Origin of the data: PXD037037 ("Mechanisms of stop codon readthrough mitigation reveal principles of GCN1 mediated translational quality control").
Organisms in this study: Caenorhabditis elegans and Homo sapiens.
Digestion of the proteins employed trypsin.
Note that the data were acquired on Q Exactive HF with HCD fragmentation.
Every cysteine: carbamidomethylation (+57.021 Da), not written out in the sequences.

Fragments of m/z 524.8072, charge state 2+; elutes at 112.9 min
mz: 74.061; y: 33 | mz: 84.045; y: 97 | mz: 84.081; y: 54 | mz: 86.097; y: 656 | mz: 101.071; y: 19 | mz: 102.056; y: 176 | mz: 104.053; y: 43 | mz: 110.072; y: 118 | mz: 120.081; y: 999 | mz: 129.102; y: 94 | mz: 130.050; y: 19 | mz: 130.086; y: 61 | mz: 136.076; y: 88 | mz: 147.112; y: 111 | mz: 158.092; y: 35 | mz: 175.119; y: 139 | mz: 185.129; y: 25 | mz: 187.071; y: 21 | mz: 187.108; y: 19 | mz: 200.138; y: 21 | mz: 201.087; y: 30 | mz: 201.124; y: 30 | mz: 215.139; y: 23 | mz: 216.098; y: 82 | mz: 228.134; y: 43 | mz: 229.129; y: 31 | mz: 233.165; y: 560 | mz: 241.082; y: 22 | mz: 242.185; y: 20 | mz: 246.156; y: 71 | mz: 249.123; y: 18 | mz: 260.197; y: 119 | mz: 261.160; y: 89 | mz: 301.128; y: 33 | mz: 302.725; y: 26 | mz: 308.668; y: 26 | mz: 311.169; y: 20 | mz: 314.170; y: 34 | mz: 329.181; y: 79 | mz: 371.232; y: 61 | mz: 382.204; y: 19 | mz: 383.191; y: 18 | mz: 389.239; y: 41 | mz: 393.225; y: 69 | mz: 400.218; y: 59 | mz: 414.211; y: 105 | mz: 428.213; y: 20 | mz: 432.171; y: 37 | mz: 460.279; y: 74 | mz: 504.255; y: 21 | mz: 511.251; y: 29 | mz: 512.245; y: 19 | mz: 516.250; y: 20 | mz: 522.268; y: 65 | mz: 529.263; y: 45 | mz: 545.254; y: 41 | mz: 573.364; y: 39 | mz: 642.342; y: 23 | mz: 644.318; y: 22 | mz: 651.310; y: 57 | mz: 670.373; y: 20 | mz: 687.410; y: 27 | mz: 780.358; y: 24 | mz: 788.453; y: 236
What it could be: {"FITNLAELK": 0.99}
Modifications: none
Monoisotopic mass: 1047.5964 Da
Protein: Sensitive to high expression protein 9, mitochondrial (C01H6.8, A5JYT3)
Protein positions: 39-47
Measured neutral mass: 1047.600 Da
Order taken from the database: F1-I2
Labelled peaks: imm. T at 74.061, imm. E-H2O at 84.045, imm. K-NH3 at 84.081, imm. L/I at 86.097, imm. E at 102.056, imm. F at 120.081, y1-H2O+ at 129.102, y1-NH3+ at 130.086, y1+ at 147.112, int(LA) at 185.129, int(NL-CO) at 200.138, int(AE) at 201.087, int(IT) at 215.139, int(TN) at 216.098, int(NL) at 228.134, a2+ at 233.165, y2-H2O+ at 242.185, y2+ at 260.197, b2+ at 261.160, int(ITN-H2O) at 311.169, int(LAE) at 314.170, int(ITN) at 329.181, y3-H2O+ at 371.232, y3+ at 389.239, int(TNLA) at 400.218, int(NLAE) at 428.213, y4+ at 460.279, y5+ at 573.364, y6-NH3+ at 670.373, y6+ at 687.410, y7+ at 788.453